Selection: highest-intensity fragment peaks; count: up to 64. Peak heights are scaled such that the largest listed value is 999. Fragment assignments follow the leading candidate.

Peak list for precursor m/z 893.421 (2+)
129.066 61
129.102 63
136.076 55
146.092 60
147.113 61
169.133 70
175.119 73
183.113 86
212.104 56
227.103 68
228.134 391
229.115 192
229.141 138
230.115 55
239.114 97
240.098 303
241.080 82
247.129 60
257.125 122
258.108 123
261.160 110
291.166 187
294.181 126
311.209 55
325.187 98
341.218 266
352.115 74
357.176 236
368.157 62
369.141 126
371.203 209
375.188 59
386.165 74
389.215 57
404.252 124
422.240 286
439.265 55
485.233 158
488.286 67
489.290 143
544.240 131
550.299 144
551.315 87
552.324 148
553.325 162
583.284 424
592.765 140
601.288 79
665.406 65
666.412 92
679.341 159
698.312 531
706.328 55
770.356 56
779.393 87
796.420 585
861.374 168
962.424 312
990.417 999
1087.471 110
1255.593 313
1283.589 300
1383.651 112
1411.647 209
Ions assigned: y2 at 247.129, y3 at 375.188, y7 at 796.420, b3 at 371.203, b5 at 583.284, b6 at 698.312, b7 at 861.374, b8 at 990.417, b9 at 1087.471, b9²⁺ at 544.240, b10²⁺ at 592.765, b11 at 1283.589, b12 at 1411.647, b12²⁺ at 706.328, b13²⁺ at 770.356, y3-H2O at 357.176, y4-H2O at 485.233, y7-NH3 at 779.393, a8 at 962.424, a11 at 1255.593, a12 at 1383.651, EP internal at 227.103, VQ internal at 228.134, QE-CO internal at 230.115, QE-H2O internal at 240.098, QQ internal at 257.125, QE internal at 258.108, PPV internal at 294.181, PVQ internal at 325.187, QQE-H2O internal at 368.157, QQE internal at 386.165, PPVQ internal at 422.240, PPVQQ internal at 550.299, PPVQQE internal at 679.341, Imm-Y at 136.076
Proposed sequence: VDRPDDYEPPVQQEV
Estimated confidence: 99%
Other candidates: nothing close
Modifications: none; Calculated mass: 1784.8217 Da; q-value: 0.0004; Organism: Caenorhabditis elegans; Precursor neutral mass: 1784.827 Da

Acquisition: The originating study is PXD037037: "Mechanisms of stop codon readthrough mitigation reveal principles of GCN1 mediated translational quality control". Species listed for the study: Caenorhabditis elegans and Homo sapiens. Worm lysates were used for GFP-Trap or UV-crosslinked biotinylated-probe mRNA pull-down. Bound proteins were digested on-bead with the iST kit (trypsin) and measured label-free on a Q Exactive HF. Enzyme used for proteolysis: trypsin. Fragmentation: HCD; instrument: Q Exactive HF.